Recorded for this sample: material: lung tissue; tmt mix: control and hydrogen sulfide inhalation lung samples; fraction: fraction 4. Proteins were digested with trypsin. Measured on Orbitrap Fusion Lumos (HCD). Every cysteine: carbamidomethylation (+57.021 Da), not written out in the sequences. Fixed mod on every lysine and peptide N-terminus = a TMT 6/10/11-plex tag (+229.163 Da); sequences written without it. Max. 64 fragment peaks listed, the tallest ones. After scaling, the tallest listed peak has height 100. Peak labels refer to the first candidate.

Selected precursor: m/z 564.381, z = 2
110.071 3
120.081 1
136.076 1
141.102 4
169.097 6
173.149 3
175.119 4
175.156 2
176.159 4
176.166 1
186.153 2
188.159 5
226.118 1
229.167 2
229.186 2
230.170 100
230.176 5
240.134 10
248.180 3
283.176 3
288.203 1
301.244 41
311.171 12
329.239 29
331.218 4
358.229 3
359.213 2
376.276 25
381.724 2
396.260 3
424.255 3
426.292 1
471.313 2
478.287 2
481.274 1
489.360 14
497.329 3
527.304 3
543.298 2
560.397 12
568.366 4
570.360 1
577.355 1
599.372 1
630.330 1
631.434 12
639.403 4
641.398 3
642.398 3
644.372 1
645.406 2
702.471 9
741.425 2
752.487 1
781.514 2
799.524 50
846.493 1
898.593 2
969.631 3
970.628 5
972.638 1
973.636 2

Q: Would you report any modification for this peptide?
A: Negative.

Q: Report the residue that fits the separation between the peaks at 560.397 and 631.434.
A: The step is 71.037; alanine (A) has residue mass 71.037 and matches it.

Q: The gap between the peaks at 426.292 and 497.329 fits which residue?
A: The separation is 71.037, consistent with alanine (A) at residue mass 71.037.

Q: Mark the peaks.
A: 376.276 is y1 +K, 489.360 is y2 +L, 560.397 is y3 +A, 631.434 is y4 +A, 702.471 is y5 +A, 799.524 is y6 +P, 329.239 is b1 +V, 426.292 is b2 +P, 497.329 is b3 +A, 568.366 is b4 +A, 639.403 is b5 +A, 752.487 is b6 +L, 301.244 is a1, 141.102 is int PA-CO, 169.097 is int PA, 240.134 is int PAA, 311.171 is int PAAA, 424.255 is int PAAAL, 230.170 is tag ion

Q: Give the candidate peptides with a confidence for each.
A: VPAAALK (confidence 0.99)

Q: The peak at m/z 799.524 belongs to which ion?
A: m/z 799.524 = y6; the last 6 residues (PAAALK), charge 1+.

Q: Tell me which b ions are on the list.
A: b1, b2, b3, b4, b5 and b6.